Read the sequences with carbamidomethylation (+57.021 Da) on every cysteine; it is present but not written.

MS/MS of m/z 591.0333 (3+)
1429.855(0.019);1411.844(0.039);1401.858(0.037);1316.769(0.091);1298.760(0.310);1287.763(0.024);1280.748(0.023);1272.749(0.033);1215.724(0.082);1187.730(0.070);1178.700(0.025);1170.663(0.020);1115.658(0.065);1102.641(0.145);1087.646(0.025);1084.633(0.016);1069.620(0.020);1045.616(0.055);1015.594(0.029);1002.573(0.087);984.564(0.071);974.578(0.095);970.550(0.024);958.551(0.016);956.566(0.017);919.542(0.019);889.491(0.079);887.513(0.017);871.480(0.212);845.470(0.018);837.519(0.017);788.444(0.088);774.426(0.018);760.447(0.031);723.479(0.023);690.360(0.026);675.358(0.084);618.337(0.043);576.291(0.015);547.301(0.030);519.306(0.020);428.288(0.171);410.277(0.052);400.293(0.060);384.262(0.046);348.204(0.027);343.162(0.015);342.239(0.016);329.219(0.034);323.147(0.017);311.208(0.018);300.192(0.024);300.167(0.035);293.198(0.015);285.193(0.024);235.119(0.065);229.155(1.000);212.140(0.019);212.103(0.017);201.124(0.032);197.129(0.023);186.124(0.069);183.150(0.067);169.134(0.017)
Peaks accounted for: 169.134 = internal VP-28, 197.129 = internal VP, 201.124 = internal TV, 212.140 = b2-18, 229.155 = y2, 300.192 = internal TVV, 311.208 = b3-18, 323.147 = internal GGHA, 329.219 = b3, 342.239 = y3, 400.293 = a4, 410.277 = b4-18, 428.288 = b4, 547.301 = internal PVVGGH, 723.479 = b7, 837.519 = b9, 956.566 = b10-18, 974.578 = b10, 1045.616 = b11, 1084.633 = b12-18, 1102.641 = b12, 1187.730 = a13, 1215.724 = b13, 1298.760 = b14-18, 1316.769 = b14, 1401.858 = a15, 1411.844 = b15-18, 1429.855 = b15
Best hit: KTVVPVVGGHAGITIIPL (prob. 0.99)
Mods: none; Share of listed intensity explained: 63%; Bonds covered: 11 of 17; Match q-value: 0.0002; Peptide ends: one end was not made by the enzyme; Order taken from the database: K1-V3, P5-V7, P17-L18

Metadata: Sample organism: Caenorhabditis elegans. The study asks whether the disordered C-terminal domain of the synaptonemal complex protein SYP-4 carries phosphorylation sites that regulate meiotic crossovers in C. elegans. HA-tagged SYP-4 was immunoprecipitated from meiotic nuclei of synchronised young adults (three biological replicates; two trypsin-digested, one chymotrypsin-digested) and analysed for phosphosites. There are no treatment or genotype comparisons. Experimental condition: strain: syp-4::ha(ie29); gfp::cosa-1(meIs8); genotype: HA-tagged SYP-4, GFP-tagged COSA-1; material: meiotic nuclei from germline; time: young adult (48 hours after L1); medium: peptone-enriched nematode growth medium with E. coli OP50; treatment: bait: anti-HA antibody (SYP-4::HA); extract: anti-HA immunoprecipitation, in-gel digestion. Cleavage enzyme: chymotrypsin.